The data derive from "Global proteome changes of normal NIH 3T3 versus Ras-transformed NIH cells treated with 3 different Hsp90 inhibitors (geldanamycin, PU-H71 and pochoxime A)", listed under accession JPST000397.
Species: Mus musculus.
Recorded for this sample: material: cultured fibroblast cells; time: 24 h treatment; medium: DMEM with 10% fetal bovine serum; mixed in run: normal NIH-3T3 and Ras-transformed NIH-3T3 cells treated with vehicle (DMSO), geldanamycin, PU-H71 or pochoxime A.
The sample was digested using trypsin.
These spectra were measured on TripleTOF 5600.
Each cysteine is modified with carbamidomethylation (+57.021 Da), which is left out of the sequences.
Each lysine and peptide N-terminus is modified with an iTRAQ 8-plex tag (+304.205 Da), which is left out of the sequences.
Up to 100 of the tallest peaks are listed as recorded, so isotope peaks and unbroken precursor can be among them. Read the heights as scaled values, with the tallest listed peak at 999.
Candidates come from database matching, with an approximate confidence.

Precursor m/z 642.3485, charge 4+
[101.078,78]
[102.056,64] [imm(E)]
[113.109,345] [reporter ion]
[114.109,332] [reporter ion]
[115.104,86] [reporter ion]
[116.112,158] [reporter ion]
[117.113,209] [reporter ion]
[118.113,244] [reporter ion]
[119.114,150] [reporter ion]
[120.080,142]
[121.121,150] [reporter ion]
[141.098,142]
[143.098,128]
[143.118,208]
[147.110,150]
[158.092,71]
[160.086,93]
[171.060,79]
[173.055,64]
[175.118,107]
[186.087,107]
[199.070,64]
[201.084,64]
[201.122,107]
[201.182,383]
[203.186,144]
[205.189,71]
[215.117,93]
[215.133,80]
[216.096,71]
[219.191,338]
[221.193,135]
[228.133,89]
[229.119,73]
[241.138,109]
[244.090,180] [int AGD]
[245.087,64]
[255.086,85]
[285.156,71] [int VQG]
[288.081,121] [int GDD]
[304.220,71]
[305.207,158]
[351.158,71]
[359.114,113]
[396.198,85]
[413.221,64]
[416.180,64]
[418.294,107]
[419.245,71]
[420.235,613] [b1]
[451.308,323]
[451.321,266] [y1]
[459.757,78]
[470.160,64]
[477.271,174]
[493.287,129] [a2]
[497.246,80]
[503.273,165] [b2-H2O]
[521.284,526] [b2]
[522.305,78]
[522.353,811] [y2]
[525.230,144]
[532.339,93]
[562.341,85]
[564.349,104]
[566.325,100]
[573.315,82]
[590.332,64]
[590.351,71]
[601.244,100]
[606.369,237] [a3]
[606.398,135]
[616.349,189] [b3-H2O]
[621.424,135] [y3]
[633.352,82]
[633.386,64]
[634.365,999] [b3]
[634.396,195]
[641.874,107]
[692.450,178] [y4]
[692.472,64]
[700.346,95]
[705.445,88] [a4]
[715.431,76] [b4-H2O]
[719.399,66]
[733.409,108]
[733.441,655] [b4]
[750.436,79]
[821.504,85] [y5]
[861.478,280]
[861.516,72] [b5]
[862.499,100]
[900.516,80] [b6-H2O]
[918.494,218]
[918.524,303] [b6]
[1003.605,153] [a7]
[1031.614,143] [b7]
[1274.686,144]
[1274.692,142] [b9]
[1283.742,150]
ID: DTLVQGLNEAGDDLEAVAK (confidence 0.99)
Mods: only the fixed ones | Formula: C96[13C]14H184N28[15N]2O39 | Mass error: -3.8 ppm | Matched intensity: 52% | Organism: Mus musculus | Order not shown by the fragments: N8-E9, A10-L14